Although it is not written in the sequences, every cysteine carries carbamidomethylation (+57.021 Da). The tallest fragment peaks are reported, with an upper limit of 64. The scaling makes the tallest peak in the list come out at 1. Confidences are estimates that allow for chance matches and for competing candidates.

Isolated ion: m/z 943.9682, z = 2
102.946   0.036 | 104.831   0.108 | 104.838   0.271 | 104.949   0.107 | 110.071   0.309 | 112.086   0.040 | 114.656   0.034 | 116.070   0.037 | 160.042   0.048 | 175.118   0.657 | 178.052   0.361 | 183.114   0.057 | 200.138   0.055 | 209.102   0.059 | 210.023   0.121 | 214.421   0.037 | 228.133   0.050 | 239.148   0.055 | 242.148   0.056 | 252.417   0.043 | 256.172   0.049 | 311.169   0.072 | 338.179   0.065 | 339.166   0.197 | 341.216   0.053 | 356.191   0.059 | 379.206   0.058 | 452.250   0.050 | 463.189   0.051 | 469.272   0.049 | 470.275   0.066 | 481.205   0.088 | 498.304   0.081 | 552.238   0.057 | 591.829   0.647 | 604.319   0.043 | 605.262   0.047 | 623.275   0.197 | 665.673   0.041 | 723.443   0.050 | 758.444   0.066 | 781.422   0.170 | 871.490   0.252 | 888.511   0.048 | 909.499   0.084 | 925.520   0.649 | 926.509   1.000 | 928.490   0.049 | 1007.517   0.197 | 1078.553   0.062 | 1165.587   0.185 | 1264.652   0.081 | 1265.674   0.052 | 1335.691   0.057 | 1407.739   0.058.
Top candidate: EDVHAAVSAPEPAQAAAPR, probability 90%
Theoretical neutral mass: 1885.9282 Da; Precursor mass error: -3.4 ppm; Matched intensity: 31%; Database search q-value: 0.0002; Source protein: Dihydrolipoamide acetyltransferase component of pyruvate dehydrogenase complex (bkdC1, Q9XA62); Position in protein: 200-218; Organism: Streptomyces coelicolor; Observed mass: 1885.922 Da; Order taken from the database: E1-H4, P10-E11, P12-P18
Explained peaks:
175.118,y1
781.422,y8
1007.517,y10
1078.553,y11
1165.587,y12
1264.652,y13
1335.691,y14
481.205,b4
552.238,b5
623.275,b6
463.189,b4-H2O
605.262,b6-H2O
242.148,AAV internal
311.169,AAAP internal
379.206,VHAA internal
110.071,immonium H
112.086,immonium R-NH3

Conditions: Origin (species): Streptomyces coelicolor A3(2). Sample details: strain: A3(2); material: 70S ribosome fraction; genotype: wild type; treatment: untreated. Protease used: trypsin. Setup: Q Exactive, HCD.